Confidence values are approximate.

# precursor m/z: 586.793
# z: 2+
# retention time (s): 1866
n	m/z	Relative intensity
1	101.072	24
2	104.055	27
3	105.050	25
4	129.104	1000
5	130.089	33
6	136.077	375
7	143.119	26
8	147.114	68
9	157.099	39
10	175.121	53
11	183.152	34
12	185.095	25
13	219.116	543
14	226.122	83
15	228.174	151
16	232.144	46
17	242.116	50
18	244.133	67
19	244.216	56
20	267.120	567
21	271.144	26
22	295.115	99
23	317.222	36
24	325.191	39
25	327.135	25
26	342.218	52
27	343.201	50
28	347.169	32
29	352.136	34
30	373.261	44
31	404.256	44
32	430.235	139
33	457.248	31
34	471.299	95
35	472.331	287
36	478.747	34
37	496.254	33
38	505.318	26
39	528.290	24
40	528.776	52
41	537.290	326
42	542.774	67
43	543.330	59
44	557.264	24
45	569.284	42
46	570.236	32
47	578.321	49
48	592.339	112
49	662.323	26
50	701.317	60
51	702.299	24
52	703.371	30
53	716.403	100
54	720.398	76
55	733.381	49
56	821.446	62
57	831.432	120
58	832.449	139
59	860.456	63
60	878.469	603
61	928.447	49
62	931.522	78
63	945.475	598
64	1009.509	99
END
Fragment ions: 147.114 -> y1 | 317.222 -> y3 | 404.256 -> y4 | 592.339 -> y6 | 720.398 -> y7 | 821.446 -> y8 | 878.469 -> y9 | 1009.509 -> y10 | 295.115 -> b2 | 352.136 -> b3 | 129.104 -> y1-H2O | 130.089 -> y1-NH3 | 703.371 -> y7-NH3 | 860.456 -> y9-H2O | 496.254 -> y10-H2O 2+ | 267.120 -> a2 | 101.072 -> immonium Q | 104.055 -> immonium M | 136.077 -> immonium Y
Sequences that fit:
1. YMGTQSTSGLK | 99%
Modified residues: none | Monoisotopic mass: 1171.5543 Da | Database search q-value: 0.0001 | Neutral mass: 1171.571 Da

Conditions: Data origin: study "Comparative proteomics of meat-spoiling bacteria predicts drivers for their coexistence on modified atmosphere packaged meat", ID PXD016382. Conditions of this sample: material: bacterial cells; medium: meat simulation medium; time: exponential growth phase. The proteins were cleaved with trypsin. The peptide ions were fragmented by HCD; the mass spectrometer was Q Exactive HF-X.